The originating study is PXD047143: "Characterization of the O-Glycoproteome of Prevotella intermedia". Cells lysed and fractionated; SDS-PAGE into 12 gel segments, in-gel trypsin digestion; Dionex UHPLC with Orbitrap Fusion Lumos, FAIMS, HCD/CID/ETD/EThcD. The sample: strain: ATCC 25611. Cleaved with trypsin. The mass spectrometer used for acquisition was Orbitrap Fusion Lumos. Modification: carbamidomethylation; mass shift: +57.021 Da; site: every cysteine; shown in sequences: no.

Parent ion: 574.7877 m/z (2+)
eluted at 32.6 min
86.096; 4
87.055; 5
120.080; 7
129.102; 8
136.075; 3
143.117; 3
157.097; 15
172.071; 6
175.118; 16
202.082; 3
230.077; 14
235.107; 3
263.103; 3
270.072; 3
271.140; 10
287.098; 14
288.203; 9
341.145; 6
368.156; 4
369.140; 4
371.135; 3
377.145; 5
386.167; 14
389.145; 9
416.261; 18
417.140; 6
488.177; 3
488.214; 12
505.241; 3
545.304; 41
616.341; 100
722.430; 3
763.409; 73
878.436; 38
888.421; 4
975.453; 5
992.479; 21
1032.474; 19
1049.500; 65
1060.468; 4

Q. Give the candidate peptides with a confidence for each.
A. VGNDFAEQLR [high]

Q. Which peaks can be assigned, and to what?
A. immonium L/I at 86.096, immonium N at 87.055, immonium F at 120.080, a2 at 129.102, b2 at 157.097, GN internal at 172.071, y1 at 175.118, ND-CO internal at 202.082, ND internal at 230.077, DF-CO internal at 235.107, DF internal at 263.103, b3 at 271.140, GND internal at 287.098, y2 at 288.203, b4-H2O at 368.156, b4-NH3 at 369.140, NDF internal at 377.145, b4 at 386.167, y3 at 416.261, y4 at 545.304, y5 at 616.341, y6 at 763.409, y7 at 878.436, y8-NH3 at 975.453, y8 at 992.479, y9-NH3 at 1032.474, y9 at 1049.500

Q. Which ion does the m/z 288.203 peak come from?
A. What appears at m/z 288.203 is y2, namely the last 2 residues (LR), charge 1+.